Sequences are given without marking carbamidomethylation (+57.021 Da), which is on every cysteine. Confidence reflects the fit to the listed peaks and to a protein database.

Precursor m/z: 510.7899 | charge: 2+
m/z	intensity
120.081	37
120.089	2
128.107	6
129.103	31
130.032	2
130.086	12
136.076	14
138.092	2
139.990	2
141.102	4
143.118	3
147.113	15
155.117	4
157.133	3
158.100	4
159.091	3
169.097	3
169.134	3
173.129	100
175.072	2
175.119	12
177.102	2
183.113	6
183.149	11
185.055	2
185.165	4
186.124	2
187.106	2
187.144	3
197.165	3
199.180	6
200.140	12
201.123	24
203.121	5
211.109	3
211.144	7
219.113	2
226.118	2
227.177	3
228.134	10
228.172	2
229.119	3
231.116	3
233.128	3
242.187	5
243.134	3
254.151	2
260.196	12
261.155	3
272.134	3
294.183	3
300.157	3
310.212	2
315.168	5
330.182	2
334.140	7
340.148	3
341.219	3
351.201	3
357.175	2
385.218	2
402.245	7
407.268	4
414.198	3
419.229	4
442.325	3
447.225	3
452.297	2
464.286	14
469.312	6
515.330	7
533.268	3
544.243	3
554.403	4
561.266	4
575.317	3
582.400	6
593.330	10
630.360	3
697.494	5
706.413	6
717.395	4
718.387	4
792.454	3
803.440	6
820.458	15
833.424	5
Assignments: immonium F at 120.081 | y1-H2O at 129.103 | y1-NH3 at 130.086 | y1 at 147.113 | a2 at 173.129 | b2-H2O at 183.113 | internal-LN-CO at 200.140 | b2 at 201.123 | internal-LN at 228.134 | y2-H2O at 242.187 | internal-LE at 243.134 | y2 at 260.196 | internal-LEG at 300.157 | b3 at 315.168 | internal-EGF at 334.140 | internal-LNL at 341.219 | internal-NLE at 357.175 | y3 at 407.268 | internal-NLEG at 414.198 | internal-LEGF at 447.225 | y4 at 464.286 | y5-H2O at 575.317 | y5 at 593.330 | y6 at 706.413 | y7-NH3 at 803.440 | y7 at 820.458
Rank 1: SLNLEGFIK (prob. 0.99)
Elemental formula: C47H77N11O14; Calculated mass: 1019.5651 Da; Precursor mass error: +0.1 ppm; Measured neutral mass: 1019.565 Da; Stretches of unproven order: S1-L2

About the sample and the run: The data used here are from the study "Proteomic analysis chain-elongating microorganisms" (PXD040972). Sample details: organism: Clostridium kluyveri-dominated enrichment culture; material: cell pellet; medium: mineral medium. Digestion: trypsin. The fragmentation method was HCD, and the measurements were made on Q Exactive.